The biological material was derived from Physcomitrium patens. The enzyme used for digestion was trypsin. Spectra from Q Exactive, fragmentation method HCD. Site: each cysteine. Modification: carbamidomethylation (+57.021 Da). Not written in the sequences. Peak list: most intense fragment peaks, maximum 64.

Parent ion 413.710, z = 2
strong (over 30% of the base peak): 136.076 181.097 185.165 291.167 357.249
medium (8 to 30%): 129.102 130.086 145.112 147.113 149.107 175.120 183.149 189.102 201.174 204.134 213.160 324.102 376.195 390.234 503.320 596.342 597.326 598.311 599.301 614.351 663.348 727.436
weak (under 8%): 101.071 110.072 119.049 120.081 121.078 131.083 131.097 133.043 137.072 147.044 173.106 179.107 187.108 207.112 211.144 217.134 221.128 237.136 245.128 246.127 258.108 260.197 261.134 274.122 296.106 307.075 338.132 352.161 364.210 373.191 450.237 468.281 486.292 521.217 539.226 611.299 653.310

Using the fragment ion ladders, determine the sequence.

Charge 2+ and m/z 413.710 put the neutral mass of the precursor at 825.405 Da.

y ladder, read from the C-terminal end, beginning with water plus a proton (19.018):
y1 147.113: +128.095 = K
y2 204.134: +57.021 = G
y3 291.167: +87.033 = S
y4 390.234: +99.067 = V
y5 503.320: +113.086 = L/I
y6 663.348: +160.028 = C(+57.02)
MH+ minus the last y ion: 163.06 = Y

Peptide matched to the spectrum: YCLVSGK, computed mass 825.405 Da. Caveat: nothing in these steps tells L from I.

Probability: 0.99
Ions assigned:
mz,ion
129.102,y1-18
130.086,y1-17
133.043,imm C(cam)
136.076,imm Y
147.113,y1
187.108,y2-17
204.134,y2
291.167,y3
296.106,a2
324.102,b2
373.191,internal-CLV
390.234,y4
486.292,y5-17
503.320,y5
663.348,y6